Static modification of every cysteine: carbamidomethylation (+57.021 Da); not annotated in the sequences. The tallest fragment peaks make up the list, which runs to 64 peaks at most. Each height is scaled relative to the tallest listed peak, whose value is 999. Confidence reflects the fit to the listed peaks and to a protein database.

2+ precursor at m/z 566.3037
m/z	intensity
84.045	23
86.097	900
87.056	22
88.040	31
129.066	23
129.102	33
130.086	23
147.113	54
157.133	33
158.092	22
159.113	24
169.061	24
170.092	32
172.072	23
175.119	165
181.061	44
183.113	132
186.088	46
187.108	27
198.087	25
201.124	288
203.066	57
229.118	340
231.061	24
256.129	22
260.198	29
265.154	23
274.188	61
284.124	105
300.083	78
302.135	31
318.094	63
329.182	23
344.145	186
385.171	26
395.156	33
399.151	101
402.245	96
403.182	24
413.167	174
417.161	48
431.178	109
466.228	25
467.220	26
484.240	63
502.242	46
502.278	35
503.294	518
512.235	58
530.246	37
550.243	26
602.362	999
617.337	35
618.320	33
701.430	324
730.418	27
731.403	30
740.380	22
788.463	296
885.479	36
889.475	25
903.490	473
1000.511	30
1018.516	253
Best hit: LDN[+0.9840]SVVTQVR (prob. 0.99)
Mods: deamidation on N3 | Theoretical neutral mass: 1130.5932 Da | Share of listed intensity explained: 84% | Cleavages seen: 9 of 9 | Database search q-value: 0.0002 | Species: Synechocystis sp. | Precursor neutral mass: 1130.593 Da | Residues the ladder does not order: none
Assigned peaks:
mz,ion
84.05,immonium Q-NH3
86.10,immonium L/I
88.04,immonium D
158.09,y1-NH3
159.11,int SV-CO
175.12,y1
187.11,int SV
201.12,a2
203.07,int N[+0.9840]S
229.12,b2
231.06,int DN[+0.9840]
274.19,y2
284.12,int N[+0.9840]SV-H2O
300.08,int DN[+0.9840]S-H2O
302.14,int N[+0.9840]SV
318.09,int DN[+0.9840]S
329.18,int VTQ
344.15,b3
402.25,y3
403.18,a4
413.17,b4-H2O
417.16,int DN[+0.9840]SV
431.18,b4
503.29,y4
512.24,b5-H2O
530.25,b5
602.36,y5
701.43,y6
788.46,y7
885.48,y8-H2O
903.49,y8
1000.51,y9-H2O
1018.52,y9

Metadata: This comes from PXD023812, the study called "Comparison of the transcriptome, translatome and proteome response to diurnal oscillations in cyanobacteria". organism=Synechocystis sp. PCC 6803 substr. GT-I. The sample: strain: PCC 6803 substrain GT-I; material: cells; medium: BG-11; setting: turbidostat photobioreactor, artificial day-night light regime, 7% CO2. Proteins were subjected to digestion with trypsin. These are HCD spectra acquired on Q Exactive HF.